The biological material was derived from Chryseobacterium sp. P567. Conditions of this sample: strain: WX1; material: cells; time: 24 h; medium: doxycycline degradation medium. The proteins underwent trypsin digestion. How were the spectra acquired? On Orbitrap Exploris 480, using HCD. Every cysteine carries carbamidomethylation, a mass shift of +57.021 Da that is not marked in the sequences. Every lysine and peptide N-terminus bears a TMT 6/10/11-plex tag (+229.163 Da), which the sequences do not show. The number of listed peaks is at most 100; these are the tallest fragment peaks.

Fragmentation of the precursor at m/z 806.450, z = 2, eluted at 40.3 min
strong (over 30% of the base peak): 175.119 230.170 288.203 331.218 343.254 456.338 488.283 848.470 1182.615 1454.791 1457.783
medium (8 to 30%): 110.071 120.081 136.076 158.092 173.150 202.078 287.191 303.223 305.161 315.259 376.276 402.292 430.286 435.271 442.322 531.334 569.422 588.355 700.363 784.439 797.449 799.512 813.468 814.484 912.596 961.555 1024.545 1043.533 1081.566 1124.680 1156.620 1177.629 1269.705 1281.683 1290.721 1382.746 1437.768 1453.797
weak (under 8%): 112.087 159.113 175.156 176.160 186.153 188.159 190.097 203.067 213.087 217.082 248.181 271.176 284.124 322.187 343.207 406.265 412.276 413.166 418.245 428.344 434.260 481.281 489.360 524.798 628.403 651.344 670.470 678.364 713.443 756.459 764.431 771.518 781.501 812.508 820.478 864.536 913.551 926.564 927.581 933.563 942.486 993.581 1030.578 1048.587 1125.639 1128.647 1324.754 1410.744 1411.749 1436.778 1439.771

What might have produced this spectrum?
* TVTGPYISELFR - 99%

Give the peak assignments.
112.09 Imm-R-NH3, 120.08 Imm-F, 136.08 Imm-Y, 158.09 y1-NH3, 175.12 y1, 230.17 whole tag, 303.22 a1, 305.16 y2-NH3, 322.19 y2, 331.22 b1, 402.29 a2, 412.28 b2-H2O, 418.25 y3-NH3, 430.29 b2, 435.27 y3, 531.33 b3, 588.36 b4, 651.34 y5, 764.43 y6, 797.45 prec-H2O²⁺, 820.48 a6, 848.47 b6, 933.56 a7, 961.56 b7, 1024.55 y8, 1030.58 b8-H2O, 1048.59 b8, 1081.57 y9, 1177.63 b9, 1182.62 y10, 1281.68 y11, 1290.72 b10

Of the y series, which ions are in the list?
y1, y2, y3, y5, y6, y8, y9, y10 and y11.

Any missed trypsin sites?
No, none.

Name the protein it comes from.
Kinase (EU348_05420, A0A411DJW4, Chryseobacterium indologenes), residues 315 to 326.